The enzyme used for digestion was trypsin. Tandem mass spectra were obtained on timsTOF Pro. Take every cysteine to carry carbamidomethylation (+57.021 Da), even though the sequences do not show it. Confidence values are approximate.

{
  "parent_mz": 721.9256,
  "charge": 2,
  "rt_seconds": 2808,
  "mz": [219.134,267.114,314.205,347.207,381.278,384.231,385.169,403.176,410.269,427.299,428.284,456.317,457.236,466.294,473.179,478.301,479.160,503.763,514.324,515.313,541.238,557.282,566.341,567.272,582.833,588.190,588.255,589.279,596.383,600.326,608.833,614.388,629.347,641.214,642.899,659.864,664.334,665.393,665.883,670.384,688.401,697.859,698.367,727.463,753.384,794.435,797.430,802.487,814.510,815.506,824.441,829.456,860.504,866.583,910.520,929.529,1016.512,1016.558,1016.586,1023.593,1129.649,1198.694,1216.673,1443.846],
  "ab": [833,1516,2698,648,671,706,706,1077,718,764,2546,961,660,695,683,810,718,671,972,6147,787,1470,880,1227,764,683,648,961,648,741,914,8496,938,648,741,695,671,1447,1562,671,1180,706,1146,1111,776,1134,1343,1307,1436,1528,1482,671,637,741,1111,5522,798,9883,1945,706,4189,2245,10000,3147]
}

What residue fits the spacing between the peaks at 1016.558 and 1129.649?
Gap 113.091: leucine or isoleucine (L/I), residue mass 113.084.

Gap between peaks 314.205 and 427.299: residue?
It works out to 113.094, which fits leucine or isoleucine (L/I) (residue mass 113.084).

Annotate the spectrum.
y4 at 428.284; y5 +S at 515.313; y6 +V at 614.388; y7 +L at 727.463; y8 +S at 814.510; y9 +D at 929.529; y10 +S at 1016.558; y11 +I at 1129.649; y12 +S at 1216.673; y12^2+ at 608.833; y13^2+ +L at 665.393; b3 +ILS at 314.205; b4 +I at 427.299; b5 +S at 514.324; b6 +D at 629.347; b8 +SL at 829.456; y6-H2O at 596.383; y12-NH3^2+ at 600.326; b7-H2O at 698.367; b9-H2O at 910.520

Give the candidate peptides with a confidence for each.
ILSISDSLVSPIAK
Probability correct: 99%

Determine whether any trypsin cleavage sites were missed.
It has none.

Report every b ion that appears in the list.
b3, b4, b5, b6 and b8.

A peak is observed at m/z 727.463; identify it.
The m/z 727.463 peak is y7, meaning the last 7 residues (LVSPIAK), charge 1+.